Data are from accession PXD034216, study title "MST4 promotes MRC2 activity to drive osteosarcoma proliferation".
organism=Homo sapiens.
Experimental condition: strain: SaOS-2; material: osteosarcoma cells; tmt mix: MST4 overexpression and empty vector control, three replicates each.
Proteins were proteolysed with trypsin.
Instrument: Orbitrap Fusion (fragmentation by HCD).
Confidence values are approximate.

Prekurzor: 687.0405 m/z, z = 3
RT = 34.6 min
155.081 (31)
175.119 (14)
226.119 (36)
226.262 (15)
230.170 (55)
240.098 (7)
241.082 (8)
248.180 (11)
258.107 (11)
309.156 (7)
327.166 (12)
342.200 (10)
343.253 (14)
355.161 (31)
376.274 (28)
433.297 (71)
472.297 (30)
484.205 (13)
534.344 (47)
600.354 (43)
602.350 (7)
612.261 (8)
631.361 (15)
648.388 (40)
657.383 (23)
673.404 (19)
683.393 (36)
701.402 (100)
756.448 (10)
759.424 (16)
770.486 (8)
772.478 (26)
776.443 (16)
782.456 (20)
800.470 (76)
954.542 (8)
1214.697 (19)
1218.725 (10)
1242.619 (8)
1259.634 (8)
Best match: [TMT6plex]-LEQTVPGAEEQNTGK[TMT6plex] [99%]
Error: -0.1 ppm
Explained intensity: 84%
Backbone bonds with an ion: 11 of 14
Protein match: Phosphatase and actin regulator 2 (PHACTR2, O75167)
Location: 305-319
Protein's organism: Homo sapiens
Observed mass: 2058.100 Da
Order not shown by the fragments: P6-G7, A8-E10
Fragment assignments:
155.081 (31) (internal PG)
175.119 (14) (?)
226.119 (36) (internal PGA)
226.262 (15) (?)
230.170 (55) (whole tag)
240.098 (7) (internal EQ-H2O)
241.082 (8) (?)
248.180 (11) (?)
258.107 (11) (internal EQ)
309.156 (7) (?)
327.166 (12) (?)
342.200 (10) (?)
343.253 (14) (b1)
355.161 (31) (internal PGAE)
376.274 (28) (y1)
433.297 (71) (y2)
472.297 (30) (b2)
484.205 (13) (internal PGAEE)
534.344 (47) (y3)
600.354 (43) (b3)
602.350 (7) (?)
612.261 (8) (internal PGAEEQ)
631.361 (15) (y4-NH3)
648.388 (40) (y4)
657.383 (23) (?)
673.404 (19) (a4)
683.393 (36) (b4-H2O)
701.402 (100) (b4)
756.448 (10) (?)
759.424 (16) (y5-NH3)
770.486 (8) (?)
772.478 (26) (a5)
776.443 (16) (y5)
782.456 (20) (b5-H2O)
800.470 (76) (b5)
954.542 (8) (b7)
1214.697 (19) (?)
1218.725 (10) (?)
1242.619 (8) (y10-NH3)
1259.634 (8) (y10)